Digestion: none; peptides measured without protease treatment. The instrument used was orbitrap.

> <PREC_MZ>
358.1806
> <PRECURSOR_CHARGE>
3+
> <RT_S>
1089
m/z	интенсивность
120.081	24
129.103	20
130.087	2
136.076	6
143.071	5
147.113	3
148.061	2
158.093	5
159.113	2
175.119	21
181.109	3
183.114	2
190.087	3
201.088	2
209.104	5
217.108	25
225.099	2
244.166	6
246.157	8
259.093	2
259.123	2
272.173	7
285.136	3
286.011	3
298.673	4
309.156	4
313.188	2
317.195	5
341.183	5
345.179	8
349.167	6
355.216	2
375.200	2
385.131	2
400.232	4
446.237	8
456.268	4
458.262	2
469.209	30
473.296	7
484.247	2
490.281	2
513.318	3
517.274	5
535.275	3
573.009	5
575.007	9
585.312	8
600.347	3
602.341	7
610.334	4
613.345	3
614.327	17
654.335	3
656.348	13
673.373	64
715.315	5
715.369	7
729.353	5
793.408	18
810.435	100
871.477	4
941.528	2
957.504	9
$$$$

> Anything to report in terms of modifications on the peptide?
No, there is none to report.

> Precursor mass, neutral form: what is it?
The neutral mass is 1071.520 Da, from (m/z − 1.00728) × 3.

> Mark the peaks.
y1 +R 175.119
y2 +A 246.157
y3 +A 317.195
y4 +R 473.296
y5 +E 602.341
y6 +A 673.373
y7 +H 810.435
y8 +F 957.504
y1-NH3 158.093
y4-NH3 456.268
y5-NH3 585.312
y6-NH3 656.348
y7-NH3 793.408
internal-HA-CO 181.109
internal-AE 201.088
internal-HA 209.104
internal-FH 285.136
immonium F 120.081

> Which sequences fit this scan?
DFHAERAAR
Match confidence: 99%

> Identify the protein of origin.
Optineurin (OPTN, Q96CV9), residues 474 to 482.

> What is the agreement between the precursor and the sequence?
The theoretical m/z is 358.1809, which gives an error of -0.9 ppm.

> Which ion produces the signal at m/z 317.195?
The peak at m/z 317.195 comes from y3, that is, the last 3 residues (AAR), charge 1+.